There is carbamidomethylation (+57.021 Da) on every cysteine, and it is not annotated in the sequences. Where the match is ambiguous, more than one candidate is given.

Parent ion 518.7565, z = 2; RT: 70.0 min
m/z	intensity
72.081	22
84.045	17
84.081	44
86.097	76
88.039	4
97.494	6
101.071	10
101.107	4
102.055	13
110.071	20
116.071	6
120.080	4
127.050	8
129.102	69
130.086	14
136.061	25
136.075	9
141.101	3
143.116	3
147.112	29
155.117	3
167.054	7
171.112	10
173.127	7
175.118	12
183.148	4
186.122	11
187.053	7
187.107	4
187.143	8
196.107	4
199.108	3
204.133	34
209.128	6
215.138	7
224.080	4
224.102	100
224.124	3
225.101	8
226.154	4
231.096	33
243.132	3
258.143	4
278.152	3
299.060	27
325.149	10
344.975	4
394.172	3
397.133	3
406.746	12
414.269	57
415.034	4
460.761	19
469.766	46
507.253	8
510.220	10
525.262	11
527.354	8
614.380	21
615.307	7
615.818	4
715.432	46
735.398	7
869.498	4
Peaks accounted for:
ion	m/z
K-NH3 immonium	84.081
L/I immonium	86.097
K immonium	101.107
b2-H3PO4	127.050
y1-H2O	129.102
y1-NH3	130.086
int LG-CO	143.116
y1	147.112
int LG	171.112
y2-H2O	186.122
y2-NH3	187.107
int PT	199.108
y2	204.133
b3-H3PO4	224.102
b4-H3PO4	325.149
y8²⁺	406.746
y4	414.269
p-H3PO4²⁺	469.766
b6-H3PO4	525.262
y5	527.354
y6	614.380
y7	715.432
b8-H3PO4	735.398
y9	869.498
Sequence: S[+79.9663]GPTSLPLGK (99%)
Modified residues: phosphorylation on S1; Matched intensity: 64%; Bond coverage: 8 of 9; Residues the ladder does not order: P7-L8

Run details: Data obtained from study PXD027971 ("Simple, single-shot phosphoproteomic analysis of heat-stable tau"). Species listed for the study: Macaca mulatta and Rattus norvegicus. Sample conditions: material: dorsolateral prefrontal cortex; time: 25.3 years of age; age group: aged; extract: heat-stable fraction, TiO2 phosphopeptide enrichment. Digest: trypsin. Data acquired on Q Exactive.